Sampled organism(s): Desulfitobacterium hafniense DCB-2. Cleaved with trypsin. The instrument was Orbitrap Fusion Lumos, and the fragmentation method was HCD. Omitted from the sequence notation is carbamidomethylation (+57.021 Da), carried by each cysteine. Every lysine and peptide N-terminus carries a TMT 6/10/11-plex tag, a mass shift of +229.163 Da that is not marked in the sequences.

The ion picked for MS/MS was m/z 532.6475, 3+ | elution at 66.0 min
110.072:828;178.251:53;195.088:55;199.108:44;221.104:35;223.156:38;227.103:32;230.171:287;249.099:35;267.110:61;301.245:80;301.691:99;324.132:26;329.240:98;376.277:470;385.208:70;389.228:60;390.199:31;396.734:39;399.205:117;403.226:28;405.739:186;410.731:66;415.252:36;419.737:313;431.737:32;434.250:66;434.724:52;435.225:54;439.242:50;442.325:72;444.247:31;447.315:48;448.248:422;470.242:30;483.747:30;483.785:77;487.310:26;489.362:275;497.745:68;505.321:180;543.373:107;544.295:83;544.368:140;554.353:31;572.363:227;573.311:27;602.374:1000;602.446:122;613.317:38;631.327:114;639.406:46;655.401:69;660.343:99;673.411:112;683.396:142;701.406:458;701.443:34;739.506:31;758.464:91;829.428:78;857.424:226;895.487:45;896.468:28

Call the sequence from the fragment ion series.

The neutral mass of the precursor (m/z 532.6475, 3+) is 1594.921 Da.

From a start of water plus a proton (19.018), the y ions read from the C-terminal end:
y1 376.277: +357.259 = K(+229.16)
y2 489.362: +113.085 = L/I
y3 602.446: +113.084 = L/I
y4 739.506: +137.060 = H
Last y ion to whole peptide (MH+): 856.42 = a gap, left open

In the b series, reading runs from the N-terminus and begins at a proton (1.007):
b2 415.252: +414.245 = a gap consistent with A + N, or G + Q, after taking off the terminal +229.16
b3 544.295: +129.043 = E
b4 631.327: +87.032 = S
b6 857.424: +226.097 = a gap consistent with E + P

Partial sequence: [414.245]ES[226.097]HLLK. Leu and Ile weigh the same, so both are written L.

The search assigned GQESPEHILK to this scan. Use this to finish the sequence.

Gap 414.245 -> (tmt)-GQ (414.243)
Gap 226.097 -> PE (226.095)
Peptide mass: 1594.908 Da (calculated).

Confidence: very strong, 99%
Fragment annotation:
- y1, 376.277
- y2, 489.362
- y3, 602.446
- y4, 739.506
- b2, 415.252
- b3, 544.295
- b4, 631.327
- b6, 857.424
- b7²⁺, 497.745
- b4-H2O, 613.317
- a6, 829.428
- Imm-H, 110.072
- whole tag, 230.171